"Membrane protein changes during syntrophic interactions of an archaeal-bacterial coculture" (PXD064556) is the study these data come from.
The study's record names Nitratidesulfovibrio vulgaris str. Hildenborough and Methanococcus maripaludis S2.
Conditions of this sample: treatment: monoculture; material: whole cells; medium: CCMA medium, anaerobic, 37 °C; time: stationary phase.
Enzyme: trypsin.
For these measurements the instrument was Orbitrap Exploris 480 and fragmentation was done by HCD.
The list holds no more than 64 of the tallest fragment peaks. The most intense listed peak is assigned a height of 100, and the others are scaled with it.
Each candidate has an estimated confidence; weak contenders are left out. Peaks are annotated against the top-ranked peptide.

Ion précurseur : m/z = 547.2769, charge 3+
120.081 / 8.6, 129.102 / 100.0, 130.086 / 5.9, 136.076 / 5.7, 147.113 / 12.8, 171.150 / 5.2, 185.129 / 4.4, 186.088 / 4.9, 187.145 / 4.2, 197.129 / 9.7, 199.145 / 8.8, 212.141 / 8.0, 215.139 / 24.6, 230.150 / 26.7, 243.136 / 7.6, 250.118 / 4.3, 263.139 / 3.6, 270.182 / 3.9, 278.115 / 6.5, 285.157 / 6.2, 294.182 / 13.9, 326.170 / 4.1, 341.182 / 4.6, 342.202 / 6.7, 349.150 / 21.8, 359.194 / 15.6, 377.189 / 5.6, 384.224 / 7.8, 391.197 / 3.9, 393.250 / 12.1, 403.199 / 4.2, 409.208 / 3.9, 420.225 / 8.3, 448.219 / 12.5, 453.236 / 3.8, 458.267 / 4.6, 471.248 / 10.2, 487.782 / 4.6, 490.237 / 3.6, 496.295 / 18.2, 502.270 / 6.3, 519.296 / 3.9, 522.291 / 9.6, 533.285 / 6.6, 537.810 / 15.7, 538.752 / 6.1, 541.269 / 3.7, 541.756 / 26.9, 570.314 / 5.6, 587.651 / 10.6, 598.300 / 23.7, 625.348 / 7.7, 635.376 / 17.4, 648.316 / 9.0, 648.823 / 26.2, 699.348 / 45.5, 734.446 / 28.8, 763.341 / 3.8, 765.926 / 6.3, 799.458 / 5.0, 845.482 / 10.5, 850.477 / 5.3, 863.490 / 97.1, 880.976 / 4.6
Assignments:
m/z 533.285: y5+
m/z 648.316: y6+ +D
m/z 763.341: y7+ +N[Deamidated]
m/z 541.756: y9++ +YR
m/z 598.300: y10++ +I
m/z 648.823: y11++ +T
m/z 699.348: y12++ +T
m/z 243.136: b2+ +EI
m/z 326.170: b3-H2O+
m/z 215.139: a2+
m/z 541.269: precursor-H2O+++
m/z 136.076: imm. Y
Peptide: EITTIYRN[Deamidated]DGVAMR
Match confidence: secure
Modifications: deamidation on N8 | Chemical formula: C69H114N20O24S | Calculated monoisotopic mass: 1638.8036 Da | Precursor error: +3.2 ppm | Intensity explained: 23% | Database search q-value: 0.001 | Protein: Methyl-coenzyme M reductase subunit gamma (mcrG, Q6LWZ6) | Protein positions: 216-229 | Stretches of unproven order: E1-I2, Y6-R7, G10-R14